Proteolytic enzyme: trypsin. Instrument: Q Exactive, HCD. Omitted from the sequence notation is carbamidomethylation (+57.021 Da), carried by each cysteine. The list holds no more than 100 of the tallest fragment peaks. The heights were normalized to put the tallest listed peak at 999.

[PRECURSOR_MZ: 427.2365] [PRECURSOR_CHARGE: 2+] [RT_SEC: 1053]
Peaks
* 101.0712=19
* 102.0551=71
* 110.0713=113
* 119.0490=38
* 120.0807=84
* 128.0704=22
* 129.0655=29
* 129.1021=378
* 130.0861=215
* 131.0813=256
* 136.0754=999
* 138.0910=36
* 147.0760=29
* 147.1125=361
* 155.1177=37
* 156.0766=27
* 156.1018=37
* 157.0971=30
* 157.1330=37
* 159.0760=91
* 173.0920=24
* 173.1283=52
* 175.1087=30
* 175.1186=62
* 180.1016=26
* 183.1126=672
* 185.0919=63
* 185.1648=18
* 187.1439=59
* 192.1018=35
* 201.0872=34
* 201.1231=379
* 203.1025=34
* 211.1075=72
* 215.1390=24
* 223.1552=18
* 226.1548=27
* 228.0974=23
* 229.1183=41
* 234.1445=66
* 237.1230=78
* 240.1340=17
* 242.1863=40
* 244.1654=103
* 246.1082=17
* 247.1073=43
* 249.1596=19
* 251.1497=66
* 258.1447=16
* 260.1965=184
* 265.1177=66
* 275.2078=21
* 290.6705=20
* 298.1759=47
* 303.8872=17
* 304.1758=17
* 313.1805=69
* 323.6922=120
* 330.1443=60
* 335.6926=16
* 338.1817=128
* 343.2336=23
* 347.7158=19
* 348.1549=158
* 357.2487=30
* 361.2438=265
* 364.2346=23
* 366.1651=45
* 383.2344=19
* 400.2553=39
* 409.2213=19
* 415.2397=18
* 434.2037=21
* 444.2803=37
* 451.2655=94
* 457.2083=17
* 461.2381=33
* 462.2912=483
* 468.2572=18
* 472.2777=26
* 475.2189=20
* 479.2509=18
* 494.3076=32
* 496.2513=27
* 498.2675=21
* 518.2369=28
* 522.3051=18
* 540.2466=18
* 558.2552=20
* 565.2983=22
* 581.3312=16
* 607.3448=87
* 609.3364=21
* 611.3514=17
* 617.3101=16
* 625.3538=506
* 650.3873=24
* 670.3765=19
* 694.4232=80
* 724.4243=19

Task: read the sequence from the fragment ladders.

With a charge of 2+, the precursor at m/z 427.2365 amounts to 852.458 Da as a neutral molecule.

The y ions, taken from the C-terminus, build up from water plus a proton (19.018):
y1 147.1125: +128.0947 = K
y2 260.1965: +113.0840 = L/I
y3 361.2438: +101.0473 = T
y4 462.2912: +101.0474 = T
y5 625.3538: +163.0626 = Y
y6 724.4243: +99.0705 = V
What is left from the last y ion to MH+: 129.04 = E

So the match is EVYTTLK, and its mass works out to 852.459 Da. Telling L from I takes more than these masses.

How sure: 0.99
Annotated peaks:
| m/z | ion |
|---|---|
| 102.06 | a1 |
| 129.10 | y1-H2O |
| 130.09 | y1-NH3 |
| 136.08 | Y immonium |
| 147.11 | y1 |
| 175.11 | internal TT-CO |
| 185.09 | internal TT-H2O |
| 187.14 | internal TL-CO |
| 201.12 | a2 |
| 203.10 | internal TT |
| 211.11 | b2-H2O |
| 215.14 | internal TL |
| 229.12 | b2 |
| 237.12 | internal YT-CO |
| 242.19 | y2-H2O |
| 247.11 | internal YT-H2O |
| 260.20 | y2 |
| 265.12 | internal YT |
| 304.18 | y5-H2O^2 |
| 313.18 | y5^2 |
| 343.23 | y3-H2O |
| 348.15 | internal YTT-H2O |
| 361.24 | y3 |
| 366.17 | internal YTT |
| 444.28 | y4-H2O |
| 462.29 | y4 |
| 475.22 | b4-H2O |
| 479.25 | internal YTTL |
| 607.34 | y5-H2O |
| 625.35 | y5 |
| 724.42 | y6 |
Likely co-fragmented peptide: SASLHLPK [z=2] - b2 159.08, y2 244.17, b3 246.11, y3 357.25, y4 494.31, b5 496.25, b6 609.34, y6 694.42